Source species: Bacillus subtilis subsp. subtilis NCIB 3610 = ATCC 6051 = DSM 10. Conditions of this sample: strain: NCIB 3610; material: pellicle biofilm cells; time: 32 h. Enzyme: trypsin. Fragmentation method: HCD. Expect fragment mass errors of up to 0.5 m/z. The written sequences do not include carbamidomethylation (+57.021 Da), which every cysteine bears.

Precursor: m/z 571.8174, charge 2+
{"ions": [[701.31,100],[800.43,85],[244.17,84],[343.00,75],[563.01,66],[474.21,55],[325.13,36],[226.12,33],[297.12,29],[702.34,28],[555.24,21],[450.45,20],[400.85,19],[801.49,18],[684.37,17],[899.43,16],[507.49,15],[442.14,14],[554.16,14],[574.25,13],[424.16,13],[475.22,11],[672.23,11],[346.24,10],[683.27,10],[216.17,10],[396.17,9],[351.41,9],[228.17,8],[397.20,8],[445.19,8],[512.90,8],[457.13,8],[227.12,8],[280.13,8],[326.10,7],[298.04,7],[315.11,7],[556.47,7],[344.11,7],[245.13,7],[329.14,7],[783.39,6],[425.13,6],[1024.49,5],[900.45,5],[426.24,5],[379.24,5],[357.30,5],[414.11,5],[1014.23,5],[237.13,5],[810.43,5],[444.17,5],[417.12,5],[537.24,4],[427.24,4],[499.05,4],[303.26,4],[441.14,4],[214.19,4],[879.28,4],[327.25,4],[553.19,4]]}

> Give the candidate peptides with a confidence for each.
- ENVVQVGNRK | 0.99

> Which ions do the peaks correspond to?
| m/z | ion |
|---|---|
| 226.12 | b2-H2O |
| 244.17 | b2 |
| 303.26 | y2 |
| 315.11 | a3 |
| 325.13 | b3-H2O |
| 343.00 | b3 |
| 351.41 | y6++ |
| 400.85 | y7++ |
| 414.11 | a4 |
| 417.12 | y3 |
| 424.16 | b4-H2O |
| 442.14 | b4 |
| 450.45 | y8++ |
| 457.13 | y4-NH3 |
| 474.21 | y4 |
| 475.22 | y4 isotope |
| 507.49 | y9++ |
| 553.19 | b5-NH3 |
| 555.24 | y5-H2O |
| 563.01 | precursor-H2O++ |
| 683.27 | y6-H2O |
| 684.37 | y6-NH3 |
| 701.31 | y6 |
| 702.34 | y6 isotope |
| 783.39 | y7-NH3 |
| 800.43 | y7 |
| 801.49 | y7 isotope |
| 899.43 | y8 |
| 900.45 | y8 isotope |

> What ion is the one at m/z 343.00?
The annotation at m/z 343.00 is b3, which stands for the first 3 residues (ENV), charge 1+.

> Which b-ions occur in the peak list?
b2, b3 and b4.

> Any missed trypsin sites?
The sequence shows 1: after R9.